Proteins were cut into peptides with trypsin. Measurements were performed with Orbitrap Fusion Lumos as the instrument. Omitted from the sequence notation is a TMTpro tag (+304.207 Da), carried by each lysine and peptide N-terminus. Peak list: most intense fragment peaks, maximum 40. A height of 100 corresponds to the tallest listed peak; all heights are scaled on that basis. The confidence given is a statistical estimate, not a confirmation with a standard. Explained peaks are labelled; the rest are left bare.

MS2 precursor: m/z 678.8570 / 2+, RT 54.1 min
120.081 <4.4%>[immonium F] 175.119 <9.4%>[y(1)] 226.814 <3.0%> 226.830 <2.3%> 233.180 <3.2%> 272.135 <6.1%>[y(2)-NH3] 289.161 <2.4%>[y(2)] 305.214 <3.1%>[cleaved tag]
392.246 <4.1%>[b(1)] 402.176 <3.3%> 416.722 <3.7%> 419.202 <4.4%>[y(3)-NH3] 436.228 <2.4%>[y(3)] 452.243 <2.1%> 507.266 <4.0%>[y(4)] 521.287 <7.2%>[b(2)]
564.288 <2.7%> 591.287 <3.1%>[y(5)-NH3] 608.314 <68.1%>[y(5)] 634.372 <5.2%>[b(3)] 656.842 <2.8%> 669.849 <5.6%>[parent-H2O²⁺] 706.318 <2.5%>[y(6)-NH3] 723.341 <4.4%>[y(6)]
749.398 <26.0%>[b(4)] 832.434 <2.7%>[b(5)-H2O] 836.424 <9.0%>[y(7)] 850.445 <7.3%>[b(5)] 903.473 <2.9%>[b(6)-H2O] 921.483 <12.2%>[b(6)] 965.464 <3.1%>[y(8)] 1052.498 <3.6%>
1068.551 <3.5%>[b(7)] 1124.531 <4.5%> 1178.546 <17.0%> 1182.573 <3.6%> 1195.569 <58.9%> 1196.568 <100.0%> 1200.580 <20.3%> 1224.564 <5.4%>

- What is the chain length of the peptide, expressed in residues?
  9 amino acid residues.

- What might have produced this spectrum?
  SELDTAFNR
How sure: 99%
Other candidates: none

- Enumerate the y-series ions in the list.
  y1, y2, y3, y4, y5, y6, y7 and y8.

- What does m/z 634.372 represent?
  m/z 634.372 is identified as b(3), representing the first 3 residues (SEL), charge 1+.

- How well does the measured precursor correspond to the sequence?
  The deviation from the calculated m/z of 678.8576 is -0.8 ppm.

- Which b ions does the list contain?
  b1, b2, b3, b4, b5, b6 and b7.